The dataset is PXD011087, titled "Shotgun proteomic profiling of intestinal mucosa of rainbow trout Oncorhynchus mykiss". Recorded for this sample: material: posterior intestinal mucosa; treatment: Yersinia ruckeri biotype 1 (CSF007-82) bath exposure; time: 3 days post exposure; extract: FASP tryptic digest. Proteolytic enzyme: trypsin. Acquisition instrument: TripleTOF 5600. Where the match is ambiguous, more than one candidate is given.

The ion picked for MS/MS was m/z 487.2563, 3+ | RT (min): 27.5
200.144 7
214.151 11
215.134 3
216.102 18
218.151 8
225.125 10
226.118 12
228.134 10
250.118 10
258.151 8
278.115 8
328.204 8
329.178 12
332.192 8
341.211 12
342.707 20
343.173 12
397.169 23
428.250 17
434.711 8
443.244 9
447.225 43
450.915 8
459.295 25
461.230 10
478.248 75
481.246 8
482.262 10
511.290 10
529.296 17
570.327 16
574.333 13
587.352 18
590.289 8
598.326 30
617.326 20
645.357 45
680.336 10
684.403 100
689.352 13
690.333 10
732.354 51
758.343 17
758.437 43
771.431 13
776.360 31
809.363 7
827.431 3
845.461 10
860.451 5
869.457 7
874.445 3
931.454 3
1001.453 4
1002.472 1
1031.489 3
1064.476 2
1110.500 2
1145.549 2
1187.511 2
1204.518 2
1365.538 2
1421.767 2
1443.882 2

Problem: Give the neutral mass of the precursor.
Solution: The m/z less the proton mass (1.00728), all multiplied by 3, is 1458.747 Da.

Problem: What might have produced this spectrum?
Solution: KALDTC[Carbamidomethyl]SPQLQAK
Est. probability: 99%

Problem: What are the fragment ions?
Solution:
m/z 218.151: y2
m/z 459.295: y4
m/z 587.352: y5
m/z 684.403: y6
m/z 342.707: y6²⁺
m/z 771.431: y7
m/z 931.454: y8
m/z 428.250: b4
m/z 529.296: b5
m/z 776.360: b7
m/z 1001.453: b9
m/z 329.178: y3-NH3
m/z 570.327: y5-NH3
m/z 511.290: b5-H2O
m/z 758.343: b7-H2O
m/z 481.246: precursor-H2O³⁺

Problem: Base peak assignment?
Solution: The peak at m/z 684.403 is assigned to y6, which represents the last 6 residues (PQLQAK), charge 1+.

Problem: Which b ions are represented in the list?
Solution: b4, b5, b7 and b9.